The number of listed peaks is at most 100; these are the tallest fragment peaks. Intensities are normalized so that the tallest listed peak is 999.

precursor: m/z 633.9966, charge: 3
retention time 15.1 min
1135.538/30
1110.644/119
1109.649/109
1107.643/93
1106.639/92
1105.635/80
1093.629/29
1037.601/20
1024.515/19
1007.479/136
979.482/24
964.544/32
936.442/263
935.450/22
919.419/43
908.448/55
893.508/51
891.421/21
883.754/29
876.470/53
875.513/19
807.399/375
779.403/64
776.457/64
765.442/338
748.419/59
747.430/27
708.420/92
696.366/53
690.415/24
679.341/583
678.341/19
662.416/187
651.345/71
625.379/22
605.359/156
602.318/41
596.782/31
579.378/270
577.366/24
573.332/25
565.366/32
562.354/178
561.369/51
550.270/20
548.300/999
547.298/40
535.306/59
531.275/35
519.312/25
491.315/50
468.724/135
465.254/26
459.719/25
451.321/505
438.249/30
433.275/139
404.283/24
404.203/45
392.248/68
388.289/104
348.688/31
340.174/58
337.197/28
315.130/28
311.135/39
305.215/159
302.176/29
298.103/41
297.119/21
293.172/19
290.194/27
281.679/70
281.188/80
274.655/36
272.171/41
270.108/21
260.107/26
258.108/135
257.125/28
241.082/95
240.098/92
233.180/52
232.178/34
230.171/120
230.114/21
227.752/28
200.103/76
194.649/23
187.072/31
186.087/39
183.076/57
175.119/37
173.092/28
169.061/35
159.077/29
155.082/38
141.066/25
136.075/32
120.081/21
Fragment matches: 451.321 [y1 +K(tmtpro)], 579.378 [y2 +Q], 290.194 [y2(2+)], 708.420 [y3 +E], 765.442 [y4 +G], 893.508 [y5 +Q], 964.544 [y6 +A], 547.298 [y7(2+) +E], 433.275 [b1 +(tmtpro)-Q], 548.300 [b2 +D], 679.341 [b3 +M], 807.399 [b4 +Q], 936.442 [b5 +E], 1007.479 [b6 +A], 1135.538 [b7 +Q], 561.369 [y2-H2O], 562.354 [y2-NH3], 281.679 [y2-NH3(2+)], 690.415 [y3-H2O], 747.430 [y4-H2O], 748.419 [y4-NH3], 876.470 [y5-NH3], 438.249 [y5-H2O(2+)], 602.318 [y8-H2O(2+)], 531.275 [b2-NH3], 919.419 [b5-NH3], 651.345 [a3], 779.403 [a4], 908.448 [a5], 979.482 [a6], 159.077 [int(GE-CO)], 169.061 [int(GE-H2O)], 186.087 [int(QG)], 187.072 [int(GE)], 200.103 [int(AQ)], 230.114 [int(QE-CO)], 240.098 [int(QE-H2O)], 257.125 [int(AQG)], 258.108 [int(QE)], 260.107 [int(MQ)], 297.119 [int(QGE-H2O)], 315.130 [int(QGE)], 305.215 [tag ion]
Peptide: (tmtpro)-QDMQEAQGEQK(tmtpro), 99%
Mods: a TMTpro tag on the N-terminus and a TMTpro tag on K11 | Formula: C66[13C]14H132N18[15N]4O28S | Calculated mass: 1898.9653 Da | Precursor mass error: +1.4 ppm | Explained intensity: 66% | Bond coverage: 10 of 10 | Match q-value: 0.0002 | From protein: Centrosome-associated protein CEP250 (CEP250, Q9BV73) | Residues: 1087-1097 | Taxon: Homo sapiens | Precursor neutral mass: 1898.968 Da

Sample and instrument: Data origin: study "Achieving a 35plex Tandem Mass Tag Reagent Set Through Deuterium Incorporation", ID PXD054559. The sample was taken from Homo sapiens. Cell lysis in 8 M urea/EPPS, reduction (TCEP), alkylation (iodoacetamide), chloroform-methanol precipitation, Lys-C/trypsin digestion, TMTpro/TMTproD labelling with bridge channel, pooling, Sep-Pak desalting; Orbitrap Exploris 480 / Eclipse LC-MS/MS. Digestion was done with trypsin. The spectra were recorded with HCD fragmentation.